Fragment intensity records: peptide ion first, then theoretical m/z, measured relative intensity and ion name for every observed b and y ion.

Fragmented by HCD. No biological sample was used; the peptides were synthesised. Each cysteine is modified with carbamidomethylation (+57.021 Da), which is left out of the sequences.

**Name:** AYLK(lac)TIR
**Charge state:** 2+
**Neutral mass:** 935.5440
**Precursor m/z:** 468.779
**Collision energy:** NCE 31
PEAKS
• 175.12,433 "y1"
• 235.11,212 "b2"
• 288.20,202 "y2"
• 295.19,8 "y4++"
• 348.19,18 "b3"
• 351.73,109 "y5++"
• 389.25,87 "y3"
• 433.26,57 "y6++"
• 548.31,20 "b4"
• 589.37,61 "y4"
• 649.36,23 "b5"
• 702.45,1000 "y5"
• 762.44,12 "b6"
• 865.51,65 "y6"
//

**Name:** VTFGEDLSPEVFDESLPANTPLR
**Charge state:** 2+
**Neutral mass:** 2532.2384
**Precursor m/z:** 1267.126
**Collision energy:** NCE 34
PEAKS
• 175.12,183 "y1"
• 201.12,112 "b2"
• 385.26,194 "y3"
• 405.21,59 "b4"
• 486.30,96 "y4"
• 534.26,76 "b5"
• 649.28,93 "b6"
• 671.38,46 "y6"
• 768.44,820 "y7"
• 881.52,117 "y8"
• 968.55,229 "y9"
• 1097.59,406 "y10"
• 1212.62,249 "y11"
• 1359.69,338 "y12"
• 1458.76,180 "y13"
• 1587.80,60 "y14"
• 1684.85,1000 "y15"
• 1771.89,246 "y16"
//

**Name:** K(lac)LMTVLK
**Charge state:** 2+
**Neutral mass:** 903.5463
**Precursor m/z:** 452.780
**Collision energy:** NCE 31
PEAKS
• 147.11,642 "y1"
• 260.20,418 "y2"
• 273.65,3 "b4++"
• 314.21,322 "b2"
• 352.72,6 "y6++"
• 359.27,118 "y3"
• 445.25,296 "b3"
• 460.31,185 "y4"
• 546.30,115 "b4"
• 591.35,1000 "y5"
• 645.36,48 "b5"
• 704.44,545 "y6"
• 758.45,2 "b6"
//

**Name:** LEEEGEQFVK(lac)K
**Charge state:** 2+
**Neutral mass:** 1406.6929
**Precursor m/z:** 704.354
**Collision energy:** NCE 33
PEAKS
• 147.11,391 "y1"
• 243.13,934 "b2"
• 347.23,1000 "y2"
• 372.18,194 "b3"
• 446.30,317 "y3"
• 593.37,311 "y4"
• 721.42,222 "y5"
• 850.47,94 "y6"
• 907.49,527 "y7"
• 1036.53,370 "y8"
• 1165.57,507 "y9"
• 1294.62,152 "y10"
//

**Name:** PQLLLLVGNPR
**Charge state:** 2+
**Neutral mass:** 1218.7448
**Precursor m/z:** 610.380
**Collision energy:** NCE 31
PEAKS
• 175.12,325 "y1"
• 226.12,1000 "b2"
• 272.17,89 "y2"
• 339.20,453 "b3"
• 441.28,166 "y8++"
• 443.24,153 "y4"
• 452.29,121 "b4"
• 542.30,328 "y5"
• 655.39,419 "y6"
• 678.45,41 "b6"
• 768.47,323 "y7"
• 881.56,245 "y8"
• 994.64,412 "y9"
• 1122.70,11 "y10"
//

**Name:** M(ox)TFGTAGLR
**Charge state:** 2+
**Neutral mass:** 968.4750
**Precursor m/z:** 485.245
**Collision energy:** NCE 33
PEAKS
• 175.12,207 "y1"
• 249.09,281 "b2"
• 259.16,4 "y5++"
• 288.20,67 "y2"
• 345.22,170 "y3"
• 361.20,15 "y7++"
• 396.16,50 "b3"
• 416.26,227 "y4"
• 517.31,251 "y5"
• 574.33,1000 "y6"
• 721.40,946 "y7"
• 822.45,211 "y8"
//

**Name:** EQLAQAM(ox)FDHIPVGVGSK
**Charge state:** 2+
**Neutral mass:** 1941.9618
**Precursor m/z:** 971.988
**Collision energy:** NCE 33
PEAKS
• 147.11,90 "y1"
• 234.14,76 "y2"
• 258.11,320 "b2"
• 291.17,263 "y3"
• 371.19,154 "b3"
• 390.23,65 "y4"
• 442.23,54 "b4"
• 447.26,280 "y5"
• 447.26,280 "y9++"
• 546.32,63 "y6"
• 570.29,30 "b5"
• 641.33,34 "b6"
• 643.38,1000 "y7"
• 687.35,31 "y13++"
• 751.38,14 "y14++"
• 756.46,141 "y8"
• 786.90,35 "y15++"
• 843.44,27 "y16++"
• 893.52,121 "y9"
• 1008.55,51 "y10"
• 1155.62,71 "y11"
• 1187.52,98 "b10"
• 1300.60,66 "b11"
• 1302.65,50 "y12"
• 1373.69,67 "y13"
• 1501.75,26 "y14"
• 1572.78,23 "y15"
//

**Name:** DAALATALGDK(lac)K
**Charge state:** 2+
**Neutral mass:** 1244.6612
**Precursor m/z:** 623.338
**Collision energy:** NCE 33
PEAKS
• 147.11,120 "y1"
• 187.07,674 "b2"
• 258.11,1000 "b3"
• 347.23,476 "y2"
• 371.19,180 "b4"
• 442.23,66 "b5"
• 462.26,99 "y3"
• 519.28,404 "y4"
• 543.28,25 "b6"
• 614.31,71 "b7"
• 632.36,338 "y5"
• 703.40,289 "y6"
• 727.40,9 "b8"
• 804.45,583 "y7"
• 875.48,737 "y8"
• 988.57,220 "y9"
• 1059.60,71 "y10"
//

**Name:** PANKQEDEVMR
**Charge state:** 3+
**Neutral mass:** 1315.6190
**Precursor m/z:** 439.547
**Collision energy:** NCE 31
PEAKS
• 169.10,181 "b2"
• 175.12,1000 "y1"
• 283.14,34 "b3"
• 306.16,347 "y2"
• 334.67,46 "b6++"
• 392.19,79 "b7++"
• 405.23,230 "y3"
• 456.71,17 "b8++"
• 517.75,72 "y8++"
• 534.27,203 "y4"
• 539.29,75 "b5"
• 574.77,93 "y9++"
• 610.29,496 "y10++"
• 649.30,224 "y5"
• 668.34,21 "b6"
• 778.34,107 "y6"
• 906.40,151 "y7"
• 1011.47,28 "b9"
• 1034.49,20 "y8"
//

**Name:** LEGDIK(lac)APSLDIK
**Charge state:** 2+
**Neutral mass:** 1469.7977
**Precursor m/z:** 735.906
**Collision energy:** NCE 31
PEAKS
• 147.11,157 "y1"
• 243.13,437 "b2"
• 260.20,243 "y2"
• 300.16,104 "b3"
• 375.22,164 "y3"
• 415.18,418 "b4"
• 472.28,81 "y8++"
• 488.31,72 "y4"
• 528.27,59 "b5"
• 528.82,54 "y9++"
• 575.34,97 "y5"
• 586.33,14 "y10++"
• 606.31,1 "b11++"
• 672.39,1000 "y6"
• 728.38,48 "b6"
• 743.43,821 "y7"
• 799.42,32 "b7"
• 943.55,580 "y8"
• 983.50,1 "b9"
• 1056.63,122 "y9"
• 1171.66,18 "y10"
• 1211.62,11 "b11"
• 1228.68,319 "y11"
• 1357.72,50 "y12"
//